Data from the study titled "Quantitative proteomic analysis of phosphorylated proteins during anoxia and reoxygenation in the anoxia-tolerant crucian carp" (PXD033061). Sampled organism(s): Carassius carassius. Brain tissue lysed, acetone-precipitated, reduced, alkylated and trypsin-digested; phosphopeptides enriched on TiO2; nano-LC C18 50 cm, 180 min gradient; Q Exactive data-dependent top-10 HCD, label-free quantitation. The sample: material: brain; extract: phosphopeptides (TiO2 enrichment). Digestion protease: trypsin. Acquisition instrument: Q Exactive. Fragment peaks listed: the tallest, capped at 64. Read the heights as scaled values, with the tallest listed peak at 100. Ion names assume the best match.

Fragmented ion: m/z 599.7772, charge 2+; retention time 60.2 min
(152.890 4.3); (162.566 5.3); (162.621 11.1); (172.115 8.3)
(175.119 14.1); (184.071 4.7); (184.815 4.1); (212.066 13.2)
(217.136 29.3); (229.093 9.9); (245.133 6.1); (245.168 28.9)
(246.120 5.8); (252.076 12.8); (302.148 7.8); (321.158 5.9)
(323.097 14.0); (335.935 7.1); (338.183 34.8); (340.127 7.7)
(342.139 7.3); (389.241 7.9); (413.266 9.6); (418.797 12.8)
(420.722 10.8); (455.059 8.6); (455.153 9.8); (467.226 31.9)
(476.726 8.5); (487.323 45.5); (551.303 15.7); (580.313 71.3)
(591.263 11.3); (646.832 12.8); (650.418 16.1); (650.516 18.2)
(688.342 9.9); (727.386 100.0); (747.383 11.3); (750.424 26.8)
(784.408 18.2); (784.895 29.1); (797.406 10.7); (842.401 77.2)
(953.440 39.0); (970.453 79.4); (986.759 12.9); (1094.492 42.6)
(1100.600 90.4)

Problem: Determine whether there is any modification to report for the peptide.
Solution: Negative.

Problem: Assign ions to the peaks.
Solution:
- 175.119: y1
- 338.183: y2
- 467.226: y3
- 580.313: y4
- 727.386: y5
- 842.401: y6
- 970.453: y7
- 229.093: b2
- 321.158: y2-NH3
- 953.440: y7-NH3
- 476.726: y7-H2O++
- 212.066: b2-NH3
- 340.127: b3-NH3
- 455.153: b4-NH3
- 591.263: precursor-NH3++

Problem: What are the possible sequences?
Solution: NNQDFLEYR (prob. 0.99)

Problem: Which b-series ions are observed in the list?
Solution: b2.

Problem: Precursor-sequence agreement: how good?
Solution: A theoretical m/z of 599.7780 puts the error at -1.3 ppm.